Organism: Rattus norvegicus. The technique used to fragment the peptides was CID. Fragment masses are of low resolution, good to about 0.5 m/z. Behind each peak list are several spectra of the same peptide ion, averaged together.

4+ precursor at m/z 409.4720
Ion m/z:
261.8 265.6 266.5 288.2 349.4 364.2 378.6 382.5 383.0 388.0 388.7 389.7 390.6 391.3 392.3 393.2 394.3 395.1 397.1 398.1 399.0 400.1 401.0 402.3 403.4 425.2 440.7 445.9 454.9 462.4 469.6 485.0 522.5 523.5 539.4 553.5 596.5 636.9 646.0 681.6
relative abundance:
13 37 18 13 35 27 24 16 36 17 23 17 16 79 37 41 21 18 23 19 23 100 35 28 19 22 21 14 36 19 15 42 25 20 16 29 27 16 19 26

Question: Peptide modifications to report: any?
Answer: The answer is no.

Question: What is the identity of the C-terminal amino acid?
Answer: The residue is arginine (R).

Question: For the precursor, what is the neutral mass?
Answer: 1633.859 Da; that is (m/z − 1.00728) times 4.

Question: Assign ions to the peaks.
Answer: y8(3+) = 349.4, b3 or b6(2+) = 364.2, y3 = 393.2, y7(2+) = 454.9, b8(2+) = 485.0, b9(2+) = 553.5

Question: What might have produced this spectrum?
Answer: HLLPEHIQHHFAR, almost certain, 99%

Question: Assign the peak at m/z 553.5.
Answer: m/z 553.5 is labelled b9(2+), which refers to the first 9 residues (HLLPEHIQH), charge 2+.